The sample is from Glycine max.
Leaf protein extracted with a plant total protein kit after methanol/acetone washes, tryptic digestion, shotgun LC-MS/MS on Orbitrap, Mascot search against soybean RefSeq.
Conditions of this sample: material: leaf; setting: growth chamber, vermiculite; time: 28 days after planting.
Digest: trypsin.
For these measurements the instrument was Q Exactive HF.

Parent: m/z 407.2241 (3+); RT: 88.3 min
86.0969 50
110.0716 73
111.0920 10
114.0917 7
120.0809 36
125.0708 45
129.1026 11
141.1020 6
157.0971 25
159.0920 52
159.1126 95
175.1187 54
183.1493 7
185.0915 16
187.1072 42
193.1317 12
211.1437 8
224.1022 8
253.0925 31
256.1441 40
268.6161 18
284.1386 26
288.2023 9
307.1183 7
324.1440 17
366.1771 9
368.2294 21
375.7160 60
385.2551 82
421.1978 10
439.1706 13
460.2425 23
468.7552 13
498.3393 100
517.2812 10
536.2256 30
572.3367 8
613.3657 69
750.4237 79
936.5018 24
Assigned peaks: 175.1187 y1 | 288.2023 y2 | 385.2551 y3 | 193.1317 y3^2+ | 498.3393 y4 | 613.3657 y5 | 750.4237 y6 | 375.7160 y6^2+ | 936.5018 y7 | 468.7552 y7^2+ | 517.2812 y8^2+ | 187.1072 b2 | 368.2294 y3-NH3 | 460.2425 y7-NH3^2+ | 159.1126 a2 | 157.0971 SP-CO internal | 183.1493 IP-CO internal | 185.0915 SP internal | 211.1437 IP internal | 253.0925 HD internal | 256.1441 PW-CO internal | 284.1386 PW internal | 324.1440 WH internal | 366.1771 HDI internal | 421.1978 PWH internal | 439.1706 WHD internal | 536.2256 PWHD internal | 86.0969 imm L/I | 110.0716 imm H | 159.0920 imm W
Match: VSPWHDIPLR
Confidence: secure
Modifications: none | Formula: C57H86N16O14 | Monoisotopic mass: 1218.6509 Da | Precursor error: -0.4 ppm | Cleavages seen: 8 of 9 | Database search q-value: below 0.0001 | Measured neutral mass: 1218.650 Da